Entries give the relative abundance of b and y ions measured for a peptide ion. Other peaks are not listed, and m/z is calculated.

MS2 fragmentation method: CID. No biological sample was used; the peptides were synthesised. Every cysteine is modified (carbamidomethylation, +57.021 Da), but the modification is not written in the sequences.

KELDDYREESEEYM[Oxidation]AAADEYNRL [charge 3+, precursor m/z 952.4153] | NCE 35
288.20 / 19 <y2>
371.23 / 38 <b3>
402.25 / 58 <y3>
486.26 / 135 <b4>
511.75 / 58 <y9^2>
525.25 / 58 <b8^2>
565.31 / 327 <y4>
585.27 / 38 <y10^2>
589.77 / 77 <b9^2>
601.28 / 308 <b5>
633.29 / 19 <b10^2>
666.80 / 96 <y11^2>
694.35 / 981 <y5>
697.81 / 173 <b11^2>
731.32 / 19 <y12^2>
762.33 / 385 <b12^2>
764.35 / 77 <b6>
795.84 / 115 <y13^2>
809.38 / 769 <y6>
839.36 / 269 <y14^2>
843.86 / 500 <b13^2>
880.42 / 1000 <y7>
903.88 / 327 <y15^2>
917.38 / 615 <b14^2>
920.45 / 500 <b7>
968.40 / 38 <y16^2>
988.41 / 558 <b16^2>
1022.49 / 673 <y9>
1023.93 / 615 <b17^2>
1046.45 / 96 <y17^2>
1049.49 / 77 <b8>
1081.45 / 615 <b18^2>
1127.98 / 942 <y18^2>
1145.97 / 173 <b19^2>
1169.53 / 250 <y10>
1178.53 / 96 <b9>
1185.49 / 500 <y19^2>
1243.01 / 289 <y20^2>
1284.52 / 96 <b21^2>
1299.55 / 442 <y21^2>
1332.59 / 365 <y11>
1364.07 / 577 <y22^2>
1394.61 / 38 <b11>
1461.63 / 96 <y12>
1523.65 / 58 <b12>
1590.67 / 19 <y13>
1677.71 / 19 <y14>
1686.71 / 58 <b13>

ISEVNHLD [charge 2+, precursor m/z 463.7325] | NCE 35
201.12 / 340 <b2>
247.13 / 50 <y2>
249.62 / 20 <y4^2>
330.17 / 80 <b3>
340.67 / 30 <b6^2>
363.67 / 40 <y6^2>
384.19 / 60 <y3>
397.21 / 210 <b7^2>
407.19 / 80 <y7^2>
429.23 / 110 <b4>
498.23 / 320 <y4>
543.28 / 40 <b5>
597.30 / 400 <y5>
680.34 / 100 <b6>
726.34 / 1000 <y6>
793.42 / 50 <b7>
813.37 / 600 <y7>

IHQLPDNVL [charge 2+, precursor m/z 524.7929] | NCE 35
231.17 / 10 <y2>
379.21 / 10 <b3>
409.71 / 50 <b7^2>
459.25 / 1000 <b8^2>
492.29 / 130 <b4>
557.29 / 130 <y5>
818.42 / 80 <b7>
917.48 / 70 <b8>

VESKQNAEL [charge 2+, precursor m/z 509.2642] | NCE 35
229.12 / 310 <b2>
261.14 / 50 <y2>
316.15 / 30 <b3>
332.18 / 20 <y3>
379.20 / 50 <b7^2>
444.25 / 1000 <b4>
446.22 / 20 <y4>
459.73 / 30 <y8^2>
572.30 / 30 <b5>
574.28 / 20 <y5>
686.35 / 40 <b6>
702.38 / 40 <y6>
757.38 / 260 <b7>
789.41 / 680 <y7>
886.43 / 170 <b8>
918.45 / 30 <y8>

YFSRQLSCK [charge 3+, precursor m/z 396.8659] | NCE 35
147.11 / 10 <y1>
277.64 / 10 <b4^2>
311.14 / 90 <b2>
439.73 / 1000 <y7^2>
507.26 / 10 <y4>
513.26 / 240 <y8^2>

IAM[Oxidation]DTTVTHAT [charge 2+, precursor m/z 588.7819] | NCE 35
185.13 / 70 <b2>
191.10 / 20 <y2>
315.17 / 10 <y6^2>
328.16 / 120 <y3>
332.16 / 70 <b3>
423.20 / 20 <y8^2>
429.21 / 400 <y4>
447.19 / 160 <b4>
493.73 / 370 <b9^2>
496.72 / 860 <y9^2>
528.28 / 540 <y5>
529.25 / 1000 <b10^2>
532.24 / 410 <y10^2>
548.24 / 260 <b5>
629.33 / 340 <y6>
649.29 / 110 <b6>
730.37 / 440 <y7>
748.35 / 130 <b7>
845.40 / 530 <y8>
849.40 / 80 <b8>
986.46 / 70 <b9>
992.44 / 410 <y9>
1057.50 / 30 <b10>
1063.47 / 60 <y10>

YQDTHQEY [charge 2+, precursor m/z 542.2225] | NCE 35
182.08 / 160 <y1>
292.13 / 420 <b2>
311.12 / 20 <y2>
387.16 / 50 <b6^2>
396.66 / 20 <y6^2>
407.16 / 100 <b3>
439.18 / 50 <y3>
451.69 / 650 <b7^2>
460.69 / 60 <y7^2>
508.20 / 30 <b4>
576.24 / 80 <y4>
645.26 / 100 <b5>
677.29 / 120 <y5>
773.32 / 110 <b6>
792.32 / 1000 <y6>
902.36 / 380 <b7>
920.37 / 60 <y7>

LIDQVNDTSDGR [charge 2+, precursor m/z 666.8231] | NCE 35
227.18 / 90 <b2>
232.14 / 100 <y2>
342.20 / 70 <b3>
347.17 / 40 <y3>
434.20 / 100 <y4>
470.26 / 90 <b4>
496.23 / 20 <y9^2>
535.25 / 190 <y5>
553.74 / 160 <y10^2>
569.33 / 220 <b5>
610.28 / 60 <y11^2>
650.27 / 220 <y6>
683.37 / 40 <b6>
764.32 / 1000 <y7>
798.40 / 70 <b7>
863.39 / 390 <y8>
899.45 / 50 <b8>
986.48 / 20 <b9>
991.44 / 120 <y9>
1101.51 / 70 <b10>
1106.47 / 590 <y10>

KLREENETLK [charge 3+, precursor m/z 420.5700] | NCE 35
147.11 / 115 <y1>
361.24 / 115 <y3>
450.23 / 77 <b7^2>
500.76 / 115 <b8^2>
509.76 / 192 <y8^2>
557.30 / 231 <b9^2>
566.30 / 1000 <y9^2>
604.33 / 38 <y5>

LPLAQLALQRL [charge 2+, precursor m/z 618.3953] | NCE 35
211.14 / 90 <b2>
288.20 / 120 <y2>
324.23 / 60 <b3>
395.27 / 110 <b4>
416.26 / 220 <y3>
421.27 / 10 <y7^2>
513.33 / 30 <y9^2>
523.32 / 260 <b5>
529.35 / 380 <y4>
552.85 / 620 <b10^2>
561.85 / 1000 <y10^2>
600.38 / 740 <y5>
636.41 / 150 <b6>
707.45 / 160 <b7>
713.47 / 420 <y6>
820.53 / 110 <b8>
841.53 / 460 <y7>
912.56 / 380 <y8>
948.59 / 90 <b9>
1025.65 / 210 <y9>
1104.69 / 20 <b10>
1122.70 / 40 <y10>

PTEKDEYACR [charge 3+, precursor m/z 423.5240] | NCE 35
175.12 / 20 <y1>
199.11 / 30 <b2>
203.60 / 10 <y3^2>
285.13 / 30 <y4^2>
286.14 / 70 <b5^2>
328.15 / 60 <b3>
335.15 / 120 <y2>
349.65 / 20 <y5^2>
350.66 / 40 <b6^2>
406.19 / 330 <y3>
407.16 / 140 <y6^2>
432.19 / 20 <b7^2>
456.25 / 30 <b4>
467.71 / 20 <b8^2>
471.21 / 110 <y7^2>
535.73 / 280 <y8^2>
547.73 / 20 <b9^2>
569.25 / 170 <y4>
571.27 / 30 <b5>
586.26 / 1000 <y9^2>
698.29 / 50 <y5>
700.31 / 20 <b6>
813.32 / 50 <y6>

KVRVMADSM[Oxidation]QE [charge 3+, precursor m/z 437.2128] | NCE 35
148.06 / 100 <y1>
276.12 / 70 <y2>
400.73 / 130 <b7^2>
444.24 / 40 <b8^2>
510.19 / 20 <y4>
517.76 / 1000 <b9^2>
581.79 / 710 <b10^2>
591.27 / 30 <y10^2>

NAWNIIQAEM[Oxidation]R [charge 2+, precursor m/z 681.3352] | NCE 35
322.15 / 90 <y2>
372.17 / 210 <b3>
451.20 / 200 <y3>
486.21 / 120 <b4>
522.23 / 450 <y4>
588.80 / 650 <y9^2>
599.29 / 530 <b5>
624.31 / 50 <y10^2>
650.29 / 720 <y5>
712.38 / 250 <b6>
763.38 / 1000 <y6>
840.44 / 180 <b7>
876.46 / 230 <y7>
911.47 / 120 <b8>
990.50 / 490 <y8>
1040.52 / 60 <b9>
1176.58 / 90 <y9>
1187.55 / 50 <b10>